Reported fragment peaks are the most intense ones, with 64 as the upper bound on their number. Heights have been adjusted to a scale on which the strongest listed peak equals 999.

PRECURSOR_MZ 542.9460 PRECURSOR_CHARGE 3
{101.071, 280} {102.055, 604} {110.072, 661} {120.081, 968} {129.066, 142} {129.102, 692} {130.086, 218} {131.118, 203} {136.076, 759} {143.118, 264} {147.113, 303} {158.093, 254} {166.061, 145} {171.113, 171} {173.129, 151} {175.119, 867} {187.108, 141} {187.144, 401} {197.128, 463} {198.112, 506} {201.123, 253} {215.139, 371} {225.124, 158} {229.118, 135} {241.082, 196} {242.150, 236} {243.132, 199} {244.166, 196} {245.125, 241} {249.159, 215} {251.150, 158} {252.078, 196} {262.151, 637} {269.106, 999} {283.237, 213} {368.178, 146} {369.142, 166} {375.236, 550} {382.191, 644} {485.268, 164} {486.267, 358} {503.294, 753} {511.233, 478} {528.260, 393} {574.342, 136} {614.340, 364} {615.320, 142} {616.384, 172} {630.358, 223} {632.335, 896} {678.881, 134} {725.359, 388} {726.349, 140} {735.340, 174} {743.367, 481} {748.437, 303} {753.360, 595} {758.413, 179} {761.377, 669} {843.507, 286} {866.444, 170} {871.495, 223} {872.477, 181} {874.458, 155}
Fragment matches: 101.071 is Imm-Q, 102.055 is Imm-E, 110.072 is Imm-H, 158.093 is y1-NH3, 173.129 is internal LS-CO, 175.119 is y1, 201.123 is internal LS, 215.139 is internal LE-CO, 225.124 is internal LE-H2O, 242.150 is internal QL, 243.132 is internal LE, 245.125 is y2-NH3, 251.150 is internal HL, 262.151 is y2, 269.106 is b2, 368.178 is b5-H2O 2+, 375.236 is y3, 382.191 is b3, 486.267 is y4-NH3, 503.294 is y4, 511.233 is b4, 632.335 is y5, 725.359 is a5, 743.367 is y6-H2O, 753.360 is b5, 761.377 is y6, 866.444 is b6, 874.458 is y7
Proposed sequence: MHLEK(+114.03)LEEQLSR, probable, 90%
Mods: glutarylation on K5
Chemical formula: C69H115N19O24S
Theoretical neutral mass: 1625.8083 Da
Error: +4.8 ppm
Share of listed intensity explained: 55%
Bonds covered: 10 of 11
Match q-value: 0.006
Protein: Protein Spindly (SPDL1, Q96EA4)
Organism: Homo sapiens
Precursor neutral mass: 1625.816 Da
Order not shown by the fragments: M1-H2

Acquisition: Derived from Homo sapiens. Enzymatic digestion was performed using trypsin. MS/MS on Q Exactive, fragmentation by HCD.